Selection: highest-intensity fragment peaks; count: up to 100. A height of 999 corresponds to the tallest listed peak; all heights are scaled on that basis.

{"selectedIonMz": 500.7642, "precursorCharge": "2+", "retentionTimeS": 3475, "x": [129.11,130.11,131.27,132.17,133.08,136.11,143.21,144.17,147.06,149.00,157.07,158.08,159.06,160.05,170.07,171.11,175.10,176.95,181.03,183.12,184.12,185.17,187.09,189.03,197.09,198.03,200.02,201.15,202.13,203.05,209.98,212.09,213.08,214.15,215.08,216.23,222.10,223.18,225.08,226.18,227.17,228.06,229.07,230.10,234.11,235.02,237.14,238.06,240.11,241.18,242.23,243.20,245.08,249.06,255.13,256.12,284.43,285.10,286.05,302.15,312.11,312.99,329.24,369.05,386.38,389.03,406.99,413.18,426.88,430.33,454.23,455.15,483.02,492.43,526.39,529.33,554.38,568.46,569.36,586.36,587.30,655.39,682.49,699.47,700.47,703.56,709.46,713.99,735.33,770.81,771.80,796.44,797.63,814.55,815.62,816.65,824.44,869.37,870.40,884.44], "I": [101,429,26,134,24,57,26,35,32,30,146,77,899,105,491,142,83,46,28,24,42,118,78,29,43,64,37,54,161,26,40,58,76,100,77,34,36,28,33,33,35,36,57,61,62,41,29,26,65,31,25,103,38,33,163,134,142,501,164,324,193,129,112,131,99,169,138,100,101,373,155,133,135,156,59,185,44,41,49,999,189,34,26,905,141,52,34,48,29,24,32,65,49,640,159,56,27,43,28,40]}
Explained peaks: 175.10 -> y1; 329.24 -> y3; 430.33 -> y4; 529.33 -> y5; 586.36 -> y6; 699.47 -> y7; 814.55 -> y8; 302.15 -> b2; 157.07 -> y1-H2O; 569.36 -> y6-NH3; 796.44 -> y8-H2O; 454.23 -> b4-H2O; 587.30 -> y6 isotope; 700.47 -> y7 isotope; 815.62 -> y8 isotope
Suggested sequence: WDIGVTGPR
Estimated confidence: 99%
Other candidates: none
Mods: none
Calculated monoisotopic mass: 999.5138 Da
Precursor error: +0.1 ppm
Bond coverage: 7 of 8
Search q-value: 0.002

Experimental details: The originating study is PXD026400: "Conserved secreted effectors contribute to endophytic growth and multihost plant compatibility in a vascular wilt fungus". This sample is of Fusarium oxysporum f. sp. lycopersici 4287 origin. Sample conditions: strain: 4287; extract: secreted proteins, 3 kDa cutoff concentrate, in-gel trypsin digest. The protease here was trypsin. Spectrometer: LTQ Orbitrap Elite. Fragment masses are of low resolution, good to about 0.5 m/z.